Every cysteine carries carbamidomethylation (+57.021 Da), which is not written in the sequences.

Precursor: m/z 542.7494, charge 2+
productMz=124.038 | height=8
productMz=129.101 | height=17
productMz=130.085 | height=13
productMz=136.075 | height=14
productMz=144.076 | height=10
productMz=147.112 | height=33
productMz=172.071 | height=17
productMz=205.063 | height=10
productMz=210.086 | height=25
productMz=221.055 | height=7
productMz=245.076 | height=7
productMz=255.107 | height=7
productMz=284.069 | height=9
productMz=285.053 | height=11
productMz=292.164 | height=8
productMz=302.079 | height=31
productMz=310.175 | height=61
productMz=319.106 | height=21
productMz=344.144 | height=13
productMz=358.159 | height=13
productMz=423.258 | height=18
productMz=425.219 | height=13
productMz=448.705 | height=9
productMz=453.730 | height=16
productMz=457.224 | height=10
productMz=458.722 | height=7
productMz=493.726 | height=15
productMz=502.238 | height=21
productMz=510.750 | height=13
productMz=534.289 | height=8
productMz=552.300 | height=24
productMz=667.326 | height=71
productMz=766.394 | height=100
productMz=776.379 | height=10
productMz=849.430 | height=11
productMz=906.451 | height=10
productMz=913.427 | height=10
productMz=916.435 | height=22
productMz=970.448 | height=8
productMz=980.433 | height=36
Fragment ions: 766.394 -> y6, 667.326 -> y5, 310.175 -> y2, 147.112 -> y1, 302.079 -> b3-NH3, 552.300 -> y4, 319.106 -> b3, 423.258 -> y3, 129.101 -> y1-H2O, 172.071 -> b2, 136.075 -> immonium Y, 344.144 -> int(VDE), 130.085 -> y1-NH3, 510.750 -> p-CH4SO++, 358.159 -> int(DEI), 849.430 -> y7-CH4SO, 144.076 -> a2, 457.224 -> int(VDEI), 906.451 -> y8-CH4SO, 205.063 -> int(GM[Oxidation]), 913.427 -> y7, 448.705 -> y7-NH3++, 970.448 -> y8, 292.164 -> y2-H2O, 534.289 -> y4-H2O, 245.076 -> int(DE), 255.107 -> b3-CH4SO
Top hit: NGM[Oxidation]VDEIYK
Assignment confidence: almost certain
Modifications: oxidation on M3
Share of listed intensity explained: 74%
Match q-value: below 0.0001
Protein: chitinase (Fjoh_4757, A5FAK7)
Residues: 351-359
Species: Flavobacterium johnsoniae
Precursor neutral mass: 1083.484 Da
Order not fixed by the main ion series: none

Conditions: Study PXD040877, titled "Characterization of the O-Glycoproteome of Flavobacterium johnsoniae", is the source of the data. Biological source: Flavobacterium johnsoniae UW101. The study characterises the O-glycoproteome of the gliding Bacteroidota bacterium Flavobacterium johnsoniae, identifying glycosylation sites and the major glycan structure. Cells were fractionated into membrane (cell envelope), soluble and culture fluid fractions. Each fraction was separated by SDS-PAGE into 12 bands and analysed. Sample details: strain: UW101; material: soluble fraction; extract: SDS-PAGE gel bands, trypsin digest. Proteins were subjected to digestion with trypsin. The instrument used was Orbitrap Fusion Lumos.